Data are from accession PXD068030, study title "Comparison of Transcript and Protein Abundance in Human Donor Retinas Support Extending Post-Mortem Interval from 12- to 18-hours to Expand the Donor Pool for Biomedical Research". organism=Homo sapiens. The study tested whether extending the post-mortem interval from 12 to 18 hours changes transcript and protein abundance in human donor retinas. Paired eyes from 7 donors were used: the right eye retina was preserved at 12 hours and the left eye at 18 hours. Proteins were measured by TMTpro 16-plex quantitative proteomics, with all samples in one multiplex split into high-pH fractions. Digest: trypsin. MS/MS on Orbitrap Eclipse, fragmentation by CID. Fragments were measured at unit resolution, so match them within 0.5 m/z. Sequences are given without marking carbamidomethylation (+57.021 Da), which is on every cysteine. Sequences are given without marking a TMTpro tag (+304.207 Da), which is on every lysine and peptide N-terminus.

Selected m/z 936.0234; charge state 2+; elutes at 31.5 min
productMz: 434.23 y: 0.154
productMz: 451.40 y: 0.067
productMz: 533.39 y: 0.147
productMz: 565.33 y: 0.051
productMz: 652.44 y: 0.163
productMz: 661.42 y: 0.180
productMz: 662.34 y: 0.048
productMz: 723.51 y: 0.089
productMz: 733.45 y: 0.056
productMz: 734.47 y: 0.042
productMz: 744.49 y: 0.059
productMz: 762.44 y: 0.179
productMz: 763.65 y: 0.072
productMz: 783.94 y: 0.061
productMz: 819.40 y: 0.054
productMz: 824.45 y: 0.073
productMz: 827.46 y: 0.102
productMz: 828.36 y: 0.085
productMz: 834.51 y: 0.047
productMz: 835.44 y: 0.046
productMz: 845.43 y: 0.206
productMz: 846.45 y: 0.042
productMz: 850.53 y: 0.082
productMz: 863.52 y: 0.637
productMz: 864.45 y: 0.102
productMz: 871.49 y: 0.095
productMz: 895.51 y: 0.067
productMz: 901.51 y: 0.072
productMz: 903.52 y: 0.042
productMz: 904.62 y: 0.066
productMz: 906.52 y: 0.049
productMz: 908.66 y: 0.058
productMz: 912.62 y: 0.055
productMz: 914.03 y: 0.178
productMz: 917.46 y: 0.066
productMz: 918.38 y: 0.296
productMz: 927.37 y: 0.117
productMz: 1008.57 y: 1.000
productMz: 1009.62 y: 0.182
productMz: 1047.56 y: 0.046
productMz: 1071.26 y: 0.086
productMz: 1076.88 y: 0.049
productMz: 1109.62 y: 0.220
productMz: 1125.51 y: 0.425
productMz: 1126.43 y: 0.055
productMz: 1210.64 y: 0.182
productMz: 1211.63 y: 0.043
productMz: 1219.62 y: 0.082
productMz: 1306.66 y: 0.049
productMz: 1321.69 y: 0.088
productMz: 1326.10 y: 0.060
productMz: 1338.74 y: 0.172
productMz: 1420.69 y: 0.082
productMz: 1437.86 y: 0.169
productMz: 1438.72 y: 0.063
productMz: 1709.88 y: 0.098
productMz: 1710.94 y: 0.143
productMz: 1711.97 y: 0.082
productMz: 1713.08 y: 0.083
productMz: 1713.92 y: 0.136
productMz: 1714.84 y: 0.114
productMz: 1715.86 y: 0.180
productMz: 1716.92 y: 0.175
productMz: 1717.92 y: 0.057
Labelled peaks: y1 +K = 451.40, y2 +N = 565.33, y3 +S = 652.44, y4 +A = 723.51, y5 +T = 824.45, y7 +PS = 1008.57, y8 +T = 1109.62, y9 +T = 1210.64, y10 +Q = 1338.74, y11 +V = 1437.86, b1 +E = 434.23, b2 +V = 533.39, b3 +Q = 661.42, b4 +T = 762.44, b5 +T = 863.52, b7 +PS = 1047.56, b9 +TA = 1219.62, b10 +S = 1306.66, b11 +N = 1420.69, y10-NH3 = 1321.69, b4-H2O = 744.49, b5-H2O = 845.43, precursor-H2O++ = 927.37, b3 iso1 = 662.34, b5 iso1 = 864.45, y7 iso1 = 1009.62, y9 iso1 = 1211.63, y11 iso1 = 1438.72
Rank 1: EVQTTPSTASNK
Estimated confidence: 99%
Close rivals: none found
Formula: C67[13C]14H137N17[15N]4O28 | Share of listed intensity explained: 57% | Cleavages seen: 10 of 11 | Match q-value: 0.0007 | Protein's organism: Homo sapiens | Precursor neutral mass: 1870.032 Da | Residues the ladder does not order: P6-S7